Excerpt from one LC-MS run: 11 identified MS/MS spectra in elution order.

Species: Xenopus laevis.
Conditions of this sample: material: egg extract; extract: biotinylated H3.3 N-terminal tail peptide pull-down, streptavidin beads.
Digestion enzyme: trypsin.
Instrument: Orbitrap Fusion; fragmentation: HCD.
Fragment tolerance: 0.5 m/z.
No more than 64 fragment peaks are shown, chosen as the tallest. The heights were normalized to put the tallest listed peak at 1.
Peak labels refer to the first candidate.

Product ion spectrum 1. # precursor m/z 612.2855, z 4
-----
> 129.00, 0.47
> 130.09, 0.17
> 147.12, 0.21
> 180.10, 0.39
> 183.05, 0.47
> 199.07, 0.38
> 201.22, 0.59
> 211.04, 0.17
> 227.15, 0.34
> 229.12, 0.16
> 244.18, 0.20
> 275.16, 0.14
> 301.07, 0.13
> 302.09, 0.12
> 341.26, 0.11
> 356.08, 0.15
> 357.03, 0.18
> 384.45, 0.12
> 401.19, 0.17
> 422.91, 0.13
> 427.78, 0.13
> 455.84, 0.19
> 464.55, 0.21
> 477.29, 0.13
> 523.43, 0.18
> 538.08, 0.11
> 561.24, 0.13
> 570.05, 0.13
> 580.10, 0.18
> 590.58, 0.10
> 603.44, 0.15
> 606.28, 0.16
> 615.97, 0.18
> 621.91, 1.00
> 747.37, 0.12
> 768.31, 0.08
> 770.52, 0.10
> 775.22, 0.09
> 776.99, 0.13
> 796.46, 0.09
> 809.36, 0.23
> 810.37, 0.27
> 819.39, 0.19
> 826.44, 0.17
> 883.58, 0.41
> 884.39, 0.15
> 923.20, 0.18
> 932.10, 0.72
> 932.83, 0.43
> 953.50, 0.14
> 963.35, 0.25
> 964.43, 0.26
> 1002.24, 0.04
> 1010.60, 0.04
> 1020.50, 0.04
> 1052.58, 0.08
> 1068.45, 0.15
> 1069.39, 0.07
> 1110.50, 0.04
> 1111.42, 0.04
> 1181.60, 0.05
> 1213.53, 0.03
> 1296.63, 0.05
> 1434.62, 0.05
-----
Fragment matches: 147.12 y1, 275.16 y2, 523.43 y4, 384.45 y6++, 953.50 y8, 477.29 y8++, 1068.45 y9, 1181.60 y10, 1296.63 y11, 770.52 y13++, 883.58 y15++, 932.10 y16++, 621.91 y16+++, 229.12 b2, 747.37 b13++, 129.00 y1-H2O, 211.04 b2-H2O, 201.22 a2, 1069.39 y9 M+1
Likeliest peptide: EVEPEPPEDKDLDADDETFKK
Estimated probability: 99%
Not ruled out: -
Calculated monoisotopic mass: 2445.1071 Da
Protein: Eukaryotic translation initiation factor 2 subunit 2 (eif2s2.L, Q6Q4H9)

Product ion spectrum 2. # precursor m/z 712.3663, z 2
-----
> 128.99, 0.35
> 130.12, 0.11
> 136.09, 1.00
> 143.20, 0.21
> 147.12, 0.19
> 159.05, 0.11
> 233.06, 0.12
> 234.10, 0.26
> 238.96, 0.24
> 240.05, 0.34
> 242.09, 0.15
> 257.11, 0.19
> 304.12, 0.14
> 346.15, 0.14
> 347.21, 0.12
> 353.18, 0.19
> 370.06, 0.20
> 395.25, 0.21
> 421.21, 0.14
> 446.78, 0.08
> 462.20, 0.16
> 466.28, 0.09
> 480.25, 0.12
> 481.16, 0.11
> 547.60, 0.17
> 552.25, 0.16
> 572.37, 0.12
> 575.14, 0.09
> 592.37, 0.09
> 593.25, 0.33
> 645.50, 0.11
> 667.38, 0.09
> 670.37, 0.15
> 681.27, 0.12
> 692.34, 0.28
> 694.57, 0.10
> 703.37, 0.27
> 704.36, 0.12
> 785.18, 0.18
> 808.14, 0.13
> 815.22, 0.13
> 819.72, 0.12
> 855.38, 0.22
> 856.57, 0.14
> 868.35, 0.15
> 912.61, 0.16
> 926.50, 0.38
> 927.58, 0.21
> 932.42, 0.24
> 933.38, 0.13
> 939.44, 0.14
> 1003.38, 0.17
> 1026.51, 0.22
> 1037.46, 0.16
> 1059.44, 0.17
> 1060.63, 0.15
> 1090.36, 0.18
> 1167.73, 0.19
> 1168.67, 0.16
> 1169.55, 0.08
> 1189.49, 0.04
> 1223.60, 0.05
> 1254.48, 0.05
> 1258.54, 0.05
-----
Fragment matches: 147.12 y1, 234.10 y2, 347.21 y3, 462.20 y4, 593.25 y5, 692.34 y6, 855.38 y7, 926.50 y8, 1167.73 y10, 257.11 b2, 370.06 b3, 128.99 y1-H2O, 1037.46 y9-NH3, 240.05 b2-NH3, 353.18 b3-NH3, 480.25 b4-H2O, 552.25 b5-NH3, 1059.44 b9-H2O, 703.37 precursor-H2O++, 136.09 immonium Y, 856.57 y7 M+1, 927.58 y8 M+1, 1168.67 y10 M+1
Likeliest peptide: QQIQAYVMDISK
Estimated probability: 99%
Not ruled out: -
Calculated monoisotopic mass: 1422.7177 Da

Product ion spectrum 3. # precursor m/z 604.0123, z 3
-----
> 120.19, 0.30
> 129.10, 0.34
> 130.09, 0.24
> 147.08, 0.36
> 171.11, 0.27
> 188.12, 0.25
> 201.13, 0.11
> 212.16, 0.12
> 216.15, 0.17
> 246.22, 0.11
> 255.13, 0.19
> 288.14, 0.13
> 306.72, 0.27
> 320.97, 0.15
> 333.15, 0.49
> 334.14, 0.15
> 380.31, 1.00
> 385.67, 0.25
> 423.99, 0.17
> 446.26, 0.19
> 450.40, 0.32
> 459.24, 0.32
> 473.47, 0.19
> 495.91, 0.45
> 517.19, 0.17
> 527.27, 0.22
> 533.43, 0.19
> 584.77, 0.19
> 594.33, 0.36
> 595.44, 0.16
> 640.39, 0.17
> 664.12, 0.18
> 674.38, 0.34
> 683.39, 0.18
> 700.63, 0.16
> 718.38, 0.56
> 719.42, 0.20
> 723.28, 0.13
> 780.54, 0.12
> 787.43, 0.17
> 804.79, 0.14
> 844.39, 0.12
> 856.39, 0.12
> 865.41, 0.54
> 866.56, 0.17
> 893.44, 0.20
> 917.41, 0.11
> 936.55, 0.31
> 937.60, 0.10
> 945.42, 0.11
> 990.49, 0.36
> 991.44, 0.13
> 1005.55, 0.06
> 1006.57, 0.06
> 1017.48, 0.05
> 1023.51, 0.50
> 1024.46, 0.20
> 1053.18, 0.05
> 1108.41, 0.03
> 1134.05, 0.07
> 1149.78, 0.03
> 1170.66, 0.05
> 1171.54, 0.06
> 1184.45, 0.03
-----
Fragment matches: 147.08 y1, 246.22 y2, 333.15 y3, 446.26 y4, 718.38 y7, 865.41 y8, 936.55 y9, 1023.51 y10, 1170.66 y11, 527.27 b4, 640.39 b5, 320.97 b5++, 787.43 b6, 945.42 b8, 473.47 b8++, 1149.78 b10, 1005.55 y10-H2O, 380.31 b3-H2O, 856.39 b7-H2O, 129.10 a1 or y1-H2O, 120.19 immonium F, 719.42 y7 M+1, 866.56 y8 M+1, 937.60 y9 M+1, 1024.46 y10 M+1
Likeliest peptide: RLKEIFSAFGNTLSVK
Estimated probability: 99%
Not ruled out: -
Calculated monoisotopic mass: 1809.0149 Da

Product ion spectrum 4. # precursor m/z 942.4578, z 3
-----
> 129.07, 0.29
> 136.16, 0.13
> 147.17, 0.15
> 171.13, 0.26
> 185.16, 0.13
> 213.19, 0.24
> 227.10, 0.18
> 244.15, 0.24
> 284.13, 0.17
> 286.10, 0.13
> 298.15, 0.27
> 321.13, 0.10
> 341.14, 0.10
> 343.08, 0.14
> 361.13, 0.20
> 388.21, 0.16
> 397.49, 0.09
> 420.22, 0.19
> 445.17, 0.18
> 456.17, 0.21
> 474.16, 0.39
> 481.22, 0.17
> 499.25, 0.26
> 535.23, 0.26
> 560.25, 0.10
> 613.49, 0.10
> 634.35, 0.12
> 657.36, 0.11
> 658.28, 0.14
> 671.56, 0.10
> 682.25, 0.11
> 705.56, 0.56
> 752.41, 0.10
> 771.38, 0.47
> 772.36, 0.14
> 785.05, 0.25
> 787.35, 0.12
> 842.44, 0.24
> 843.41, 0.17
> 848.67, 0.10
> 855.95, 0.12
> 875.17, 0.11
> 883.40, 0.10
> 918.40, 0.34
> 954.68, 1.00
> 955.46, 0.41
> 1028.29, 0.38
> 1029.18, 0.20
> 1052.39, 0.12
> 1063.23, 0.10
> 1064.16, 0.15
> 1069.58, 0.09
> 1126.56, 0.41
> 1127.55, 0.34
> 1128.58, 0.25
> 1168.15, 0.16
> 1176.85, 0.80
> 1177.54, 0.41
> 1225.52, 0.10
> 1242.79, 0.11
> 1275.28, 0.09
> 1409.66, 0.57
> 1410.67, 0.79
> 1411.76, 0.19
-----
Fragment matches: 147.17 y1, 321.13 y3, 420.22 y4, 535.23 y5, 634.35 y6, 842.44 y8, 1069.58 y10, 1126.56 y11, 613.49 y12++, 1409.66 y14, 705.56 y14++, 848.67 y17++, 954.68 y19++, 752.41 y22+++, 1176.85 y23++, 171.13 b2, 474.16 b5, 918.40 b9, 129.07 y1-H2O, 341.14 b4-H2O, 456.17 b5-H2O, 682.25 b7-H2O, 771.38 y7 or b8, 1028.29 y20++ or b21++, 843.41 y8 M+1, 1127.55 y11 M+1
Likeliest peptide: IGSTDPEAFPDASQPSVGQVAHVDVSSK
Estimated probability: 99%
Not ruled out: -
Calculated monoisotopic mass: 2824.3515 Da
Protein: (E3-independent) E2 ubiquitin-conjugating enzyme (ube2o.S, A0A1L8EMX4)

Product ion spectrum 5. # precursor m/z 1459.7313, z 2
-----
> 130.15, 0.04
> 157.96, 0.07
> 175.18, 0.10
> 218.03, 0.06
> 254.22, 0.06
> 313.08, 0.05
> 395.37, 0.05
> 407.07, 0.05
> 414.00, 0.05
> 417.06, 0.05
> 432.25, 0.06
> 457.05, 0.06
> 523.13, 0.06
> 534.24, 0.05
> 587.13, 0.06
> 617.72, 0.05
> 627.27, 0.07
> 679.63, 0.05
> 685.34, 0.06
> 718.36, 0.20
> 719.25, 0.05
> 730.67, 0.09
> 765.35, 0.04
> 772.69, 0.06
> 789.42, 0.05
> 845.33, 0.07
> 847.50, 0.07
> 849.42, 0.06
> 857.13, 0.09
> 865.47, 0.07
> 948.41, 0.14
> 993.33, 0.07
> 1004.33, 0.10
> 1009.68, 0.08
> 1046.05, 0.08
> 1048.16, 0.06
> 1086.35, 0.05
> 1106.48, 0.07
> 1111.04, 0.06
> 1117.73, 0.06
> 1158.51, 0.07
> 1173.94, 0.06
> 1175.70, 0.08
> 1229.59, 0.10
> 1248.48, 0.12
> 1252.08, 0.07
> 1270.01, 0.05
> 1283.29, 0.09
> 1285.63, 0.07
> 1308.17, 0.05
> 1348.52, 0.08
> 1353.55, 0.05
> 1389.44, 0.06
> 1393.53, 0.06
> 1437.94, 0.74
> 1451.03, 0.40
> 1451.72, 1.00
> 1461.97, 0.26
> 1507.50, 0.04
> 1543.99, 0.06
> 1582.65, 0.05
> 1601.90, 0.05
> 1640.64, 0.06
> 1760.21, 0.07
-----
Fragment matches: 175.18 y1, 407.07 y3, 718.36 y6, 847.50 y7, 948.41 y8, 1461.97 y13, 254.22 b2-NH3, 1229.59 a12, 1451.03 precursor-H2O++, 719.25 y6 M+1
Likeliest peptide: RNSQTSLGSQTPSLSSLPETEPLTTMR
Estimated probability: 90%
Not ruled out: -
Calculated monoisotopic mass: 2917.4451 Da
Protein: acetyl-CoA carboxylase (LOC108715603, A0A1L8HZX3)

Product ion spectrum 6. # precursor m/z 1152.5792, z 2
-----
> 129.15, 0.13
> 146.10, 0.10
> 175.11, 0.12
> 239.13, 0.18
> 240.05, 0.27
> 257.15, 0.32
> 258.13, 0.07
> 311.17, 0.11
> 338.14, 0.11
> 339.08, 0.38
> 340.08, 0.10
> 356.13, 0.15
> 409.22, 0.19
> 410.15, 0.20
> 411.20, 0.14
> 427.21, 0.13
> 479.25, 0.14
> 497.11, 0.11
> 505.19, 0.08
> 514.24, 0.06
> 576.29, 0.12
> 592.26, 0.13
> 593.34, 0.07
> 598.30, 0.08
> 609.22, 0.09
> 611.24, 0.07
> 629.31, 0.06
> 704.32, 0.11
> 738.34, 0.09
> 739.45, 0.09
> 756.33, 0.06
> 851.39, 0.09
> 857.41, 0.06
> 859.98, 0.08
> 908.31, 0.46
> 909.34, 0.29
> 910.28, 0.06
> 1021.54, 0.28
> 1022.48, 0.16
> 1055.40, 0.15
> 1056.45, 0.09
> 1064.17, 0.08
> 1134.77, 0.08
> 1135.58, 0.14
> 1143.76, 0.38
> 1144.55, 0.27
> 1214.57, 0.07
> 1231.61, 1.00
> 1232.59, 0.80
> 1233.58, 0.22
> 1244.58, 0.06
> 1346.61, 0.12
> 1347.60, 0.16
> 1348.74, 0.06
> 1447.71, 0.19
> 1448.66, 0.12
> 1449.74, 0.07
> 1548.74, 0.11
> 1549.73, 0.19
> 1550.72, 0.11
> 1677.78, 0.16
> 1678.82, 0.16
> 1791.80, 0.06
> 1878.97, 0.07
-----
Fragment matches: 175.11 y1, 505.19 y4, 576.29 y5, 704.32 y6, 851.39 y7, 908.31 y8, 1021.54 y9, 1231.61 y11, 1346.61 y12, 1447.71 y13, 1548.74 y14, 1677.78 y15, 257.15 b2, 356.13 b3, 427.21 b4, 514.24 b5, 756.33 b7, 857.41 b8, 1214.57 y11-NH3, 239.13 b2-H2O, 240.05 b2-NH3, 338.14 b3-H2O, 339.08 b3-NH3, 409.22 b4-H2O, 410.15 b4-NH3, 497.11 b5-NH3, 609.22 b6-H2O, 738.34 b7-H2O, 739.45 b7-NH3, 1055.40 b10-H2O, 1143.76 precursor-H2O++, 909.34 y8 M+1, 1022.48 y9 M+1, 1232.59 y11 M+1, 1448.66 y13 M+1, 1678.82 y15 M+1
Likeliest peptide: QQVASLETTDPILGFQASNER
Estimated probability: 99%
Not ruled out: -
Calculated monoisotopic mass: 2303.1394 Da

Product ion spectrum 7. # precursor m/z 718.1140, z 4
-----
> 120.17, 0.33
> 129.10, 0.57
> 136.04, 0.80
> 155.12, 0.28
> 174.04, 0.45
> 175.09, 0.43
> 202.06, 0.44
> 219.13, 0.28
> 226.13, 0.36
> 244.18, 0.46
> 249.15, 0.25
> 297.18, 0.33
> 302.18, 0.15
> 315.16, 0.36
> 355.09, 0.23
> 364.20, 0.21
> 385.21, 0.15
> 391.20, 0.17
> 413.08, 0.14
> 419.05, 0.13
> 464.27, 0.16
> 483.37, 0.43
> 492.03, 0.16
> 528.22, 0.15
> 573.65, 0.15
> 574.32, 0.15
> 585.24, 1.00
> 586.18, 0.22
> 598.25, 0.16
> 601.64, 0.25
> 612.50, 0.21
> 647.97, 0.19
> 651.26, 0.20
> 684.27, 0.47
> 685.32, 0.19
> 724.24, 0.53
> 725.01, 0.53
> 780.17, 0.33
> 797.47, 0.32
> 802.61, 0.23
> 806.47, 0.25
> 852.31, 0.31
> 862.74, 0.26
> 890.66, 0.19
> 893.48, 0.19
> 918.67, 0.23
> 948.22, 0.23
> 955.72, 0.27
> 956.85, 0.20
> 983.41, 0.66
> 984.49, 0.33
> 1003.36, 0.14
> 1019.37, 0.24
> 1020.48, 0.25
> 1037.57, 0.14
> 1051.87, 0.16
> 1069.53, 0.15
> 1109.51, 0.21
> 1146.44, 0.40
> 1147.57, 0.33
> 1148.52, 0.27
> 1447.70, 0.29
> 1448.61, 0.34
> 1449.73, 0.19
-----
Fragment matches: 175.09 y1, 391.20 y3, 528.22 y4, 585.24 y5, 684.27 y6, 797.47 y7, 983.41 y9, 1146.44 y10, 573.65 y10++, 1447.70 y13, 724.24 y13++, 483.37 y13+++, 601.64 y16+++, 202.06 b2, 315.16 b3, 862.74 b15++, 174.04 a2, 120.17 immonium F, 136.04 immonium Y, 586.18 y5 M+1, 685.32 y6 M+1, 984.49 y9 M+1, 1147.57 y10 M+1
Likeliest peptide: NSIYLLHINPQEPGFYGELVGHTDR
Estimated probability: 99%
Not ruled out: -
Calculated monoisotopic mass: 2868.4195 Da

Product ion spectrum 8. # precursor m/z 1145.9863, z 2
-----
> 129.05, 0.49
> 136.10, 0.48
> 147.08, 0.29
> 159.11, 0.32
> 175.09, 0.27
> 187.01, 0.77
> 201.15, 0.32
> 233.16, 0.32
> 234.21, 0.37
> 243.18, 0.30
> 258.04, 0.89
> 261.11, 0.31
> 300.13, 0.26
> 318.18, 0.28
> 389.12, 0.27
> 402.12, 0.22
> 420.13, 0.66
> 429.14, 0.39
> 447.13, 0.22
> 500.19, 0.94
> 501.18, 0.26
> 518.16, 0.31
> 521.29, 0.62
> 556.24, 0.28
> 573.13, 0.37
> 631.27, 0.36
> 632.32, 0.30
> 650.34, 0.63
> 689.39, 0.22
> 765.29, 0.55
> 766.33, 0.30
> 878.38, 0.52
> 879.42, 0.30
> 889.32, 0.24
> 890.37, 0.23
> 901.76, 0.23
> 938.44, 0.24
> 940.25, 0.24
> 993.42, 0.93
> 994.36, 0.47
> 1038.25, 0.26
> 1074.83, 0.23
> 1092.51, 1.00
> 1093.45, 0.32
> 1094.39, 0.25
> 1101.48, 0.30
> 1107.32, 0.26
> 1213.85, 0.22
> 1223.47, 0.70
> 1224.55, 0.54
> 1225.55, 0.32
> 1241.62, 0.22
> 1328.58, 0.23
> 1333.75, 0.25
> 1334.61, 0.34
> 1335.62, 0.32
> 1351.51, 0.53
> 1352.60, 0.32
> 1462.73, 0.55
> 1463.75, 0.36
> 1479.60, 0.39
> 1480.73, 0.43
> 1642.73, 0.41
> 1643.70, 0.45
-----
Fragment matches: 147.08 y1, 234.21 y2, 420.13 y3, 521.29 y4, 650.34 y5, 765.29 y6, 878.38 y7, 993.42 y8, 1092.51 y9, 1223.47 y10, 1351.51 y11, 1479.60 y12, 1642.73 y13, 261.11 b2, 318.18 b3, 447.13 b4, 518.16 b5, 940.25 b8, 129.05 y1-H2O, 402.12 y3-H2O, 300.13 b3-H2O, 429.14 b4-H2O, 500.19 b5-H2O, 631.27 b6-H2O, 233.16 a2, 136.10 immonium Y, 159.11 immonium W, 501.18 b5-H2O M+1, 766.33 y6 M+1, 879.42 y7 M+1, 994.36 y8 M+1, 1093.45 y9 M+1, 1224.55 y10 M+1, 1352.60 y11 M+1, 1480.73 y12 M+1, 1643.70 y13 M+1
Likeliest peptide: EMGEAMYQQMVDLDETWSK
Estimated probability: 99%
Not ruled out: -
Calculated monoisotopic mass: 2289.9592 Da

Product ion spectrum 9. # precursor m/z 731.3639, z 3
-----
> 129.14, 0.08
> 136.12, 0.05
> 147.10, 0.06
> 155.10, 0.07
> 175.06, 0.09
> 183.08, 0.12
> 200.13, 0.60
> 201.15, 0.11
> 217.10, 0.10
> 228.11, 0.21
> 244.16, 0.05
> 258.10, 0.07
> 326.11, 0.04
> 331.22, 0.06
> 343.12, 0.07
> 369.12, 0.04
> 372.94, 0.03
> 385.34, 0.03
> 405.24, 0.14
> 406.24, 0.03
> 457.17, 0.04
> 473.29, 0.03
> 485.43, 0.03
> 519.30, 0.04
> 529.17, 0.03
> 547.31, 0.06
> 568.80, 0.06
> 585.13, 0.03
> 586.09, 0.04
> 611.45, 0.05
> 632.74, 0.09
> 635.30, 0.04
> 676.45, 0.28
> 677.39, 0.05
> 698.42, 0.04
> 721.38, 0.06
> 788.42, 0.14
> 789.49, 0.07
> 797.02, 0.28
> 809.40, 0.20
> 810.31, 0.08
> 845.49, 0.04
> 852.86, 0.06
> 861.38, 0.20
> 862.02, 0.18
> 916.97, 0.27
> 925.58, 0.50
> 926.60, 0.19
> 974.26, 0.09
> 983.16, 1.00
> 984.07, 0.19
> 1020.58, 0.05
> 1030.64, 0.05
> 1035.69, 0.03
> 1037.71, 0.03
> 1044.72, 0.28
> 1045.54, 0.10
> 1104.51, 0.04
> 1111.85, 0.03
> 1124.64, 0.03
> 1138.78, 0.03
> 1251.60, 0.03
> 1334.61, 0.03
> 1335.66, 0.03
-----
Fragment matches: 175.06 y1, 331.22 y2, 809.40 y6, 405.24 y6++, 519.30 y8++, 632.74 y10++, 676.45 y11++, 797.02 y13++, 861.38 y14++, 925.58 y15++, 983.16 y16++, 228.11 b2, 343.12 b3, 721.38 y5-NH3, 1334.61 y11-NH3, 326.11 b3-NH3, 1251.60 b11-NH3, 200.13 a2, 974.26 y16-H2O++ or y16-NH3++, 810.31 y6 M+1, 1335.66 y11-NH3 M+1
Likeliest peptide: NLDQEQLSQVLDAMFERR
Estimated probability: 99%
Not ruled out: -
Calculated monoisotopic mass: 2191.0692 Da

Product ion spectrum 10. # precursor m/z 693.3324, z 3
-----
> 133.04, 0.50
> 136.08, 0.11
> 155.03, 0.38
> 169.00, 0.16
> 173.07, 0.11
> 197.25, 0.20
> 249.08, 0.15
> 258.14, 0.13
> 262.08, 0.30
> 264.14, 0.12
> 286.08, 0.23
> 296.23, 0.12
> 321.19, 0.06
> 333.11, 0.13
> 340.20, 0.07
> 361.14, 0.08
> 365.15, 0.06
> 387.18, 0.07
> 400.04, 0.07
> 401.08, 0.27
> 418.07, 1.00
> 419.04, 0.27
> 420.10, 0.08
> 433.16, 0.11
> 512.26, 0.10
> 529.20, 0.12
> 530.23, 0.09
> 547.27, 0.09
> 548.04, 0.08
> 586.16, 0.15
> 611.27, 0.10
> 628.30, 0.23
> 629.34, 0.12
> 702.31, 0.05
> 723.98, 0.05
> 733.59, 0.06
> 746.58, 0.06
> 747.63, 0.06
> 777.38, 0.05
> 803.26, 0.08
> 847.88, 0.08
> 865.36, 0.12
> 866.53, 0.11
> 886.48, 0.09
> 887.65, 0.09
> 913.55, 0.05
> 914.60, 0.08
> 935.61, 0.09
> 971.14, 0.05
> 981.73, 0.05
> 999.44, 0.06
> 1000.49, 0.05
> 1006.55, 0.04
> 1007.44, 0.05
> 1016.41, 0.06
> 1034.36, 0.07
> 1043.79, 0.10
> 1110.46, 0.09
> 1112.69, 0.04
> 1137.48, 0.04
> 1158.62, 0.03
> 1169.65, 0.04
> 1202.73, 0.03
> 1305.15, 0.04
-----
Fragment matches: 133.04 y1, 264.14 y2, 321.19 y3, 418.07 y4, 586.16 y6, 262.08 b2, 333.11 b3, 529.20 b5, 628.30 b6, 913.55 b9, 400.04 y4-H2O, 401.08 y4-NH3, 512.26 b5-NH3, 611.27 b6-NH3, 419.04 y4 M+1, 629.34 b6 M+1
Likeliest peptide: FNAPVVPSTFNFGNPAPGMN
Estimated probability: 99%
Not ruled out: -
Calculated monoisotopic mass: 2076.9727 Da

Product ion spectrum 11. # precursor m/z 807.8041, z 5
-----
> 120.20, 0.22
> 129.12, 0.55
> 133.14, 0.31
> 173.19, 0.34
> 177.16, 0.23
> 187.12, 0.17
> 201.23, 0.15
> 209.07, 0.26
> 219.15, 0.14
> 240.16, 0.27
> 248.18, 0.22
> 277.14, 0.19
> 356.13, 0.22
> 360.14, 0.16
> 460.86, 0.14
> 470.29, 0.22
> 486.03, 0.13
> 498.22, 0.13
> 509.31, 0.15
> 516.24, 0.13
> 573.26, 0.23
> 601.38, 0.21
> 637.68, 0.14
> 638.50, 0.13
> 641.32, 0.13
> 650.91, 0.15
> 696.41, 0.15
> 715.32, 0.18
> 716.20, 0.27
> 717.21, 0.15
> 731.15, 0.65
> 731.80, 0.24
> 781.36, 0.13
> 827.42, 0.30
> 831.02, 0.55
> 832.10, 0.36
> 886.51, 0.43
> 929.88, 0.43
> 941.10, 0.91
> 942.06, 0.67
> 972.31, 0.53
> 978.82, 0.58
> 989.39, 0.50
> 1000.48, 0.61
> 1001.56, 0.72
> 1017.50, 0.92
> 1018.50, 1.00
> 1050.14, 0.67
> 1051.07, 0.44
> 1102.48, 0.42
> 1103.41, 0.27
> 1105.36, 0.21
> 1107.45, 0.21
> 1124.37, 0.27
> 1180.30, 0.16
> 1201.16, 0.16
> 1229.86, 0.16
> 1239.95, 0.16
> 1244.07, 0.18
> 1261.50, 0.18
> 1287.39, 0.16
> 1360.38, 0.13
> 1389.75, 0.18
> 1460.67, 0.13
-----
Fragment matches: 248.18 y2, 460.86 y8++, 1017.50 y9, 509.31 y9++, 1389.75 y12, 1460.67 y13, 731.15 y13++, 1018.50 y18++, 1360.38 y24++, 941.10 y25+++, 978.82 y26+++, 1107.45 y30+++, 209.07 b2, 356.13 b3, 470.29 b4, 601.38 b5, 716.20 b6, 989.39 b9, 1102.48 b10, 715.32 b13++, 1000.48 b18++, 1050.14 b19++, 129.12 y1-H2O, 827.42 b7-H2O, 972.31 b9-NH3, 1229.86 b22-H2O++, 573.26 y10++ or a5, 831.02 y15++ or y22+++, 120.20 immonium F, 717.21 b6 M+1, 1103.41 b10 M+1
Likeliest peptide: AHFNMDESGLLTLDRVEAVFETVADEKPELESTLTK
Estimated probability: 99%
Not ruled out: -
Calculated monoisotopic mass: 4033.9830 Da